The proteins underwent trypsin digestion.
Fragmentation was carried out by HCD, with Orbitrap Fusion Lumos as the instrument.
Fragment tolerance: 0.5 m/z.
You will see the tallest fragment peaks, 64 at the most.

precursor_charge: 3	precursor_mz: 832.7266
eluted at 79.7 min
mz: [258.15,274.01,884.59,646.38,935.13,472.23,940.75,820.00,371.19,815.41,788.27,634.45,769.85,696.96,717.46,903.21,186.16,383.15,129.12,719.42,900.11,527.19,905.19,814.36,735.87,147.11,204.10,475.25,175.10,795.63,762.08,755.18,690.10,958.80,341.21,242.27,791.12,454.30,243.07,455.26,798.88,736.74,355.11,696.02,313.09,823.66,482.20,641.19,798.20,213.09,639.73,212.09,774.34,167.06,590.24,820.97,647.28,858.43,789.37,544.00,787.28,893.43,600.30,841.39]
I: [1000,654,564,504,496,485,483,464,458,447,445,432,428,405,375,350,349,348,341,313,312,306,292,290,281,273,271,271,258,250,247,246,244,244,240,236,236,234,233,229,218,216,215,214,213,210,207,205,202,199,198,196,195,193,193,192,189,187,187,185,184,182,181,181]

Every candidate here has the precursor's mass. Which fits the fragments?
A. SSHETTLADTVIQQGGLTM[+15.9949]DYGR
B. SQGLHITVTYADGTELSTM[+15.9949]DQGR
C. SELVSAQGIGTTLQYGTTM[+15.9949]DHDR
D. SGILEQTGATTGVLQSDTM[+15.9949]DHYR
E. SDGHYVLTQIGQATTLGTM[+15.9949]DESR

D fits best.

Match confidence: confident
What each peak is: y1 = 175.10, y3 = 475.25, y4 = 590.24, y12^2+ = 719.42, y13^2+ = 769.85, y16^2+ = 884.59, y17^2+ = 935.13, b3 = 258.15, b4 = 371.19, b5-H2O = 482.20